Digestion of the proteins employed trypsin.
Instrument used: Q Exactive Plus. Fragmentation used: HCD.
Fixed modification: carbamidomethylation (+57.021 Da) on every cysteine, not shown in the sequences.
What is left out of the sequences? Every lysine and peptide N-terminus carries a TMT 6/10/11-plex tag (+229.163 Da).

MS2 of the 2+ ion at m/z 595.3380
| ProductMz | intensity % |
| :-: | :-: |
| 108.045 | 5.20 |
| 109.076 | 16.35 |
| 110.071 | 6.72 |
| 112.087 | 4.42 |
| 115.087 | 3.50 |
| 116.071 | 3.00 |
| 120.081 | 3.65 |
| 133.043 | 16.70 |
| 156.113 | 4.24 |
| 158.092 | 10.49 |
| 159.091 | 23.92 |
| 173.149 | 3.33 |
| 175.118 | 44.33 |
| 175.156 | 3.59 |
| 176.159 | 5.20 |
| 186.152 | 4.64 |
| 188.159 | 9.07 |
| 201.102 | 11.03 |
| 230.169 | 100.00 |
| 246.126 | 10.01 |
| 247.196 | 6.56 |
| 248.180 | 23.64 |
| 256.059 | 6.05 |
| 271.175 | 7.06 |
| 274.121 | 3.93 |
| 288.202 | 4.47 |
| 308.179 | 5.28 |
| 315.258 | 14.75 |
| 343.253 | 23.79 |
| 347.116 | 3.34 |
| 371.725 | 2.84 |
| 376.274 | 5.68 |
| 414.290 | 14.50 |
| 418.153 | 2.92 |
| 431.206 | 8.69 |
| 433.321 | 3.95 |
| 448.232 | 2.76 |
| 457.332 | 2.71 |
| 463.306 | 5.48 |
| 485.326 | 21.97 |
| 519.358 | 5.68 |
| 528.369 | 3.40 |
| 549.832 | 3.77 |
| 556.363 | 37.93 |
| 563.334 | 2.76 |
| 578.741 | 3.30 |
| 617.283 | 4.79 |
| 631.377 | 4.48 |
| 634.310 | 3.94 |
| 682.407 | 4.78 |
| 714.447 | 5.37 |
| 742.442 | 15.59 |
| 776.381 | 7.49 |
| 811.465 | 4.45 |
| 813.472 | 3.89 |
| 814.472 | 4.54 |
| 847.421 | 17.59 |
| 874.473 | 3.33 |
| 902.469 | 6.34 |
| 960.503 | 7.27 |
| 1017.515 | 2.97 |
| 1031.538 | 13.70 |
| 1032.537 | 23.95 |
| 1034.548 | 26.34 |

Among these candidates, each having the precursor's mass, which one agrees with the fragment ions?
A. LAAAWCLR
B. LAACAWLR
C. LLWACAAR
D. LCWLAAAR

A, peptide LAAAWCLR.

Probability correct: 99%
Peaks accounted for:
mz,ion
112.087,immonium R-NH3
133.043,immonium C(cam)
158.092,y1-NH3
159.091,immonium W
175.118,y1
230.169,tag ion
246.126,int. CL-CO
271.175,y2-NH3
274.121,int. CL
288.202,y2
315.258,a1
343.253,b1
347.116,int. WC
414.290,b2
418.153,int. AWC
431.206,y3-NH3
448.232,y3
457.332,a3
485.326,b3
528.369,a4
556.363,b4
617.283,y4-NH3
634.310,y4
714.447,a5
742.442,b5
776.381,y6
847.421,y7
874.473,a6
902.469,b6